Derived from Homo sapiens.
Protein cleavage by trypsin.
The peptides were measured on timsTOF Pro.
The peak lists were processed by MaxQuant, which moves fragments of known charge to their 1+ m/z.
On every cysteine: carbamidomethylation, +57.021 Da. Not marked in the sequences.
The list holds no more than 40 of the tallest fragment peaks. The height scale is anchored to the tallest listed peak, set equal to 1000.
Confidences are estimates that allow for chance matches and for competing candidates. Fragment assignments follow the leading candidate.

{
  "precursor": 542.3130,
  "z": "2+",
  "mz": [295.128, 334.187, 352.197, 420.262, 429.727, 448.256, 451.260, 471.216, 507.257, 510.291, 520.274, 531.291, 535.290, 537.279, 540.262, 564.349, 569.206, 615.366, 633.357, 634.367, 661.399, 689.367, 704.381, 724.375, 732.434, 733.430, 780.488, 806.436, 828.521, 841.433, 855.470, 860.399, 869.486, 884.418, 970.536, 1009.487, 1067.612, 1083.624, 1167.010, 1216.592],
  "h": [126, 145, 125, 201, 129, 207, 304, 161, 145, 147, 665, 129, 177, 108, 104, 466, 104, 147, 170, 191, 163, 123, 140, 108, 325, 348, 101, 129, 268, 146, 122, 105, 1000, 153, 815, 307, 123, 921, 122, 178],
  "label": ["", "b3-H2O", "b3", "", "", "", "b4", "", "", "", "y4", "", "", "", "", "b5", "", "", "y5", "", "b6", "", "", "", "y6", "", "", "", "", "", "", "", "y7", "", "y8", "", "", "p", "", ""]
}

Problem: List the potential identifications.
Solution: ITHVLPFEK [0.99]

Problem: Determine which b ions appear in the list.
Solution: b3, b4, b5 and b6.

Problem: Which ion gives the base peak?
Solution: Peak at m/z 869.486, assigned y7: the last 7 residues (HVLPFEK), charge 1+.

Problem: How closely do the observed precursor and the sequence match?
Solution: The computed m/z is 542.3135; the error is therefore -0.9 ppm.

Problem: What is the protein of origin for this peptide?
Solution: Alcohol dehydrogenase 1A (ADH1A, P07327), residues 347 to 355; it is shared, with other genes numbering 1.